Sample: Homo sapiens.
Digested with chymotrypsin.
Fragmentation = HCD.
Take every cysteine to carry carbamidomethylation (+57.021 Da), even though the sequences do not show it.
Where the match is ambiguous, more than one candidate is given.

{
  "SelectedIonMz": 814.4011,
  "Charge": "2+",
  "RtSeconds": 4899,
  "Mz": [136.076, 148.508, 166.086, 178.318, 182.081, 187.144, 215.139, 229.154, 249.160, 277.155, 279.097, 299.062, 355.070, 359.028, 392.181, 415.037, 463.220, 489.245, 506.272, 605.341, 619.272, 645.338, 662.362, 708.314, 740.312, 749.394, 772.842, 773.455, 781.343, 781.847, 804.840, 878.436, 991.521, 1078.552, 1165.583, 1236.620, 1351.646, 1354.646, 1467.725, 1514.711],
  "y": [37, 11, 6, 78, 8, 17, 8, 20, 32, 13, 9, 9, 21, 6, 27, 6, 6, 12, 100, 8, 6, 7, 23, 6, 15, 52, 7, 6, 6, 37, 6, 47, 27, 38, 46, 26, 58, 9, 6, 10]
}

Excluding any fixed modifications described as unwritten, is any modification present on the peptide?
The answer is no.

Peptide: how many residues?
The peptide has 15 residues.

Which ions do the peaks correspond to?
166.086 -> y(1) +F, 506.272 -> y(4) +PSR, 605.341 -> y(5) +V, 662.362 -> y(6) +G, 749.394 -> y(7) +S, 878.436 -> y(8) +E, 991.521 -> y(9) +L, 1078.552 -> y(10) +S, 1165.583 -> y(11) +S, 1236.620 -> y(12) +A, 1351.646 -> y(13) +D, 1514.711 -> y(14) +Y, 277.155 -> b(2) +IY, 392.181 -> b(3) +D, 463.220 -> b(4) +A, 489.245 -> y(4)-NH3, 645.338 -> y(6)-NH3, 619.272 -> b(6)-H2O, 249.160 -> a(2), 279.097 -> int. YD, 136.076 -> imm Y

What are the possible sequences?
IYDASSLESGVPSRF, probability 0.99